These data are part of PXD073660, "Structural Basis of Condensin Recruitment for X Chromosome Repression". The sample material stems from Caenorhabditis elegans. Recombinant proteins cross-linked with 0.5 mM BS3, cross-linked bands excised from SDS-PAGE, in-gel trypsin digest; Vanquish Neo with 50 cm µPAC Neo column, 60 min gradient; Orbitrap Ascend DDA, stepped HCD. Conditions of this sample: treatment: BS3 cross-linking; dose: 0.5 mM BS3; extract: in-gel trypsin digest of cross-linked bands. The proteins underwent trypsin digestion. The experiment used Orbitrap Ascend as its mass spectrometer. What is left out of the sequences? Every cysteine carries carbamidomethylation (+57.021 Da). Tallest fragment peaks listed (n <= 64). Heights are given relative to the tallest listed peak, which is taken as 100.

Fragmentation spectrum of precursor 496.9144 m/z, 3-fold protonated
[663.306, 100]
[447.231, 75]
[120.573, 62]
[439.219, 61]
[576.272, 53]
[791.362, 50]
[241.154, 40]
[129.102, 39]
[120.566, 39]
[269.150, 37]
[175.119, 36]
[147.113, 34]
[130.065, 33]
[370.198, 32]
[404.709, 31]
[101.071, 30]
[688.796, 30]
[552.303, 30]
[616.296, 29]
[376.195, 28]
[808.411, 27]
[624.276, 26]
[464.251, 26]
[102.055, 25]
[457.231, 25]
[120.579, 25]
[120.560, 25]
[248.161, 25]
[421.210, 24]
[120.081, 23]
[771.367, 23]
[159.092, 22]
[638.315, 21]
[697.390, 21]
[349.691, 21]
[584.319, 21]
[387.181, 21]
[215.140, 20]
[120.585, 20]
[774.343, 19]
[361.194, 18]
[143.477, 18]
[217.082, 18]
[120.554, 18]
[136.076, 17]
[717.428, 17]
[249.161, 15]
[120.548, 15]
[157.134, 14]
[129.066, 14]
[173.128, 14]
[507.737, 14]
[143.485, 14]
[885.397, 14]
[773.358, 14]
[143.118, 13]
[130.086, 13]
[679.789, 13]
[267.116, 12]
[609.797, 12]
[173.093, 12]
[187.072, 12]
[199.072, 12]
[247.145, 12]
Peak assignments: 175.119: y1; 376.195: y3; 447.231: y4; 576.272: y5; 663.306: y6; 791.362: y7; 269.150: b2; 370.198: b3; 457.231: b4; 773.358: y7-H2O; 774.343: y7-NH3; 387.181: y7-H2O++; 439.219: b4-H2O; 552.303: b5-H2O; 808.411: b7-H2O; 241.154: a2; 101.071: immonium Q; 102.055: immonium E
Match: [Delta:H(2)C(2)]-ELTSLQQSEASNR (0.85) / anything else (0.15)
Matched intensity: 42%
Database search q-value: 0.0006
Protein: Mitotic chromosome and X-chromosome-associated protein mix-1 (mix-1, Q09591)
Neutral mass: 1487.721 Da
Order taken from the database: E1-L2, L5-Q6, S11-N12